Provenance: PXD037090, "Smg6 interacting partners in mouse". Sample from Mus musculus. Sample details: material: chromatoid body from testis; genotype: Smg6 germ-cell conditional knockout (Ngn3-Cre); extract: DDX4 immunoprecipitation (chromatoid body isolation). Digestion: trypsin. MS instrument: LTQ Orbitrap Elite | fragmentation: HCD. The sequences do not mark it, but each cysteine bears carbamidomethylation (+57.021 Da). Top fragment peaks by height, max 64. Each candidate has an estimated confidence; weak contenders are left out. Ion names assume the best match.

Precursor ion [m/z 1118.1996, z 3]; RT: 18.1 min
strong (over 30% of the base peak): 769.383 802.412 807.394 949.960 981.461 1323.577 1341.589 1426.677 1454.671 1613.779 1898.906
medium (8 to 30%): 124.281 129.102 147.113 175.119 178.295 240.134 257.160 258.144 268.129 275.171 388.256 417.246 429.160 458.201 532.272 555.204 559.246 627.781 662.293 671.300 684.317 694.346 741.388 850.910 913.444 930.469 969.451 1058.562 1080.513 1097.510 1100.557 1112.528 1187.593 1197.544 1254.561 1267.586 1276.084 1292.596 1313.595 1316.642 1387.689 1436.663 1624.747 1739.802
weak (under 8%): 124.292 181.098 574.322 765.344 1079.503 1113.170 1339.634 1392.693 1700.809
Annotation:
  129.102 y1-H2O
  147.113 y1
  257.160 y2-H2O
  258.144 y2-NH3
  275.171 y2
  388.256 y3
  429.160 internal PDSE
  458.201 b4
  559.246 b5
  574.322 y5
  627.781 b12++
  662.293 b13-H2O++
  671.300 b13++
  684.317 internal PEAEEK
  694.346 y12++
  741.388 a7
  769.383 b7
  802.412 y7
  807.394 y14++
  850.910 y15++
  913.444 y8-NH3
  930.469 y8
  949.960 y17++
  981.461 b9
  1058.562 y9
  1112.528 parent-NH3+++
  1187.593 y10
  1197.544 b11
  1254.561 b12
  1267.586 b24-NH3++
  1276.084 b24++
  1292.596 y24++
  1313.595 a13
  1316.642 y11
  1323.577 b13-H2O
  1341.589 b13
  1387.689 y12
  1426.677 a14
  1436.663 b14-H2O
  1454.671 b14
  1613.779 y14
  1700.809 y15
  1739.802 b17
  1898.906 y17
Top candidate: DRGETPLPDSEGSIPTSPEAEEKQPMGEIQK [almost certain]
PTMs: none
Chemical formula: C140H226N38O55S
Theoretical neutral mass: 3351.5776 Da
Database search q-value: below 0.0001
Protein match: Dynein axonemal assembly factor 1 (Dnaaf1, Q9D2H9)
Residues: 333-363
Protein's organism: Mus musculus
Observed mass: 3351.577 Da
Stretches of unproven order: D1-E4, P6-L7, P8-D9, S10-E11, P15-T16, P18-E19, P25-M26, G27-E28